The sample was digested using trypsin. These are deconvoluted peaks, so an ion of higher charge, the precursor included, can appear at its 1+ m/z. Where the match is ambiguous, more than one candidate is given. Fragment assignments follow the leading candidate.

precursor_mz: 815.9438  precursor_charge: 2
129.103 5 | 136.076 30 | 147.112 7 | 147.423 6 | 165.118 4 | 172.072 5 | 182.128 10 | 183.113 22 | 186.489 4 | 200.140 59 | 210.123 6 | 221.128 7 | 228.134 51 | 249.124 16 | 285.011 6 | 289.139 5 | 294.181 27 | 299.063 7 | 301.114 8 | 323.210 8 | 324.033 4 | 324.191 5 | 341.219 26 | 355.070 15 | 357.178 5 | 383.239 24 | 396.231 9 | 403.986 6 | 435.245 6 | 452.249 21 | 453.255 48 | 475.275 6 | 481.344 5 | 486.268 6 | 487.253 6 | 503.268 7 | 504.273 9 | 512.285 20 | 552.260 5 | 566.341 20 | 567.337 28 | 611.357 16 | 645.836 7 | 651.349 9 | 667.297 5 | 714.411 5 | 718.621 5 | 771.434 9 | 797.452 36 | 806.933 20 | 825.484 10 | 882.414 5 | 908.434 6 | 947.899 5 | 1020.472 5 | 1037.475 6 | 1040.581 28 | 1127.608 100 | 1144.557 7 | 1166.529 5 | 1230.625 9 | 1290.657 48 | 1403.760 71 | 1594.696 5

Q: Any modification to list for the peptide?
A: No, there is none to report.

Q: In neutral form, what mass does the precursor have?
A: Evaluating 2 × (m/z − 1.00728) gives 1629.873 Da.

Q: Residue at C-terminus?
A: Lysine, symbol K.

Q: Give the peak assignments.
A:
- y1 +K, 147.112
- y3 +HV, 383.239
- y4 +E, 512.285
- y5 +V, 611.357
- y7 +TL, 825.484
- y9 +SQ, 1040.581
- y10 +S, 1127.608
- y11 +Y, 1290.657
- y11²⁺, 645.836
- y12 +L, 1403.760
- b2 +QV, 228.134
- b3 +L, 341.219
- b4 +Y, 504.273
- y1-H2O, 129.103
- b2-H2O, 210.123
- b3-H2O, 323.210
- b3-NH3, 324.191
- b4-H2O, 486.268
- b4-NH3, 487.253
- b11-H2O, 1230.625
- a2, 200.140
- precursor-H2O²⁺, 806.933
- immonium Y, 136.076

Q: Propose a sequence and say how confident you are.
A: QVLYSSQTLVEHVK
Confidence in the match: 0.99

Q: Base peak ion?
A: The peak at m/z 1127.608 is assigned to y10, which represents the last 10 residues (SSQTLVEHVK), charge 1+.